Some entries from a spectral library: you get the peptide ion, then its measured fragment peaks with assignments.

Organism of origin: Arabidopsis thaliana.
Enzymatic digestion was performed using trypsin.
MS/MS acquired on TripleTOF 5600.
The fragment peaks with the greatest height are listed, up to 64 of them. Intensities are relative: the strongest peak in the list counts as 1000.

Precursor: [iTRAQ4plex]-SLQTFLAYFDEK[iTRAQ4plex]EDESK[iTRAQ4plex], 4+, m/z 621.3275
• 120.077: 1000
• 136.071: 790
• 145.104: 691
• 232.135: 323
• 291.210: 987 (y1)
• 308.130: 224
• 345.214: 296
• 346.186: 296
• 378.242: 691 (y2)
• 428.263: 298
• 453.271: 296
• 473.285: 296 (b3)
• 507.296: 592 (y3)
• 556.333: 593
• 574.337: 691 (b4)
• 677.370: 619
• 688.410: 298
• 703.388: 422 (b5-H2O)
• 707.854: 395 (y9++)
• 721.420: 592
• 722.377: 198
• 775.342: 198
• 784.447: 201
• 789.381: 592 (y10++)
• 824.409: 198
• 824.905: 395 (y11++)
• 829.952: 198
• 879.398: 199
• 905.541: 323
• 908.419: 323
• 1122.564: 224
• 1241.251: 298
• 1567.689: 198
• 1578.758: 198
• 1676.926: 198
Match probability: 0.99

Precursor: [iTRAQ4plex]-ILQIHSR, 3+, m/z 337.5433
• 101.065: 57
• 101.085: 37
• 102.050: 34
• 110.066: 1000
• 112.082: 63
• 145.103: 447
• 152.075: 34
• 158.087: 118
• 166.057: 45
• 175.112: 185
• 178.129: 32
• 200.100: 74
• 200.109: 39 (y3++)
• 225.093: 90
• 227.111: 36
• 230.193: 149
• 233.138: 50
• 234.123: 37
• 242.145: 43
• 243.105: 47
• 245.120: 67 (y2-NH3)
• 251.142: 106
• 257.197: 34
• 258.177: 66
• 258.192: 243 (b1)
• 262.147: 504 (y2)
• 288.202: 52
• 291.210: 47
• 303.155: 34
• 321.173: 38
• 331.866: 79 (precursor-NH3+++)
• 334.153: 33
• 365.191: 34
• 371.273: 255 (b2)
• 381.196: 83 (y3-H2O)
• 382.186: 85 (y3-NH3)
• 386.250: 32
• 388.297: 191
• 388.315: 108
• 399.206: 750 (y3)
• 425.251: 90
• 470.288: 34
• 471.324: 36
• 471.336: 39 (a3)
• 471.349: 69
• 487.303: 41
• 499.325: 321
• 499.341: 252 (b3)
• 500.311: 40
• 512.295: 172 (y4)
• 522.277: 57
• 522.312: 36
• 523.313: 79
• 567.402: 44
• 612.416: 73 (b4)
• 612.444: 35
• 623.326: 66 (y5-NH3)
• 640.351: 72 (y5)
• 673.450: 100
• 721.476: 35
• 753.448: 41 (y6)
• 854.523: 34
• 866.528: 42
• 1014.015: 38
Match probability: 0.99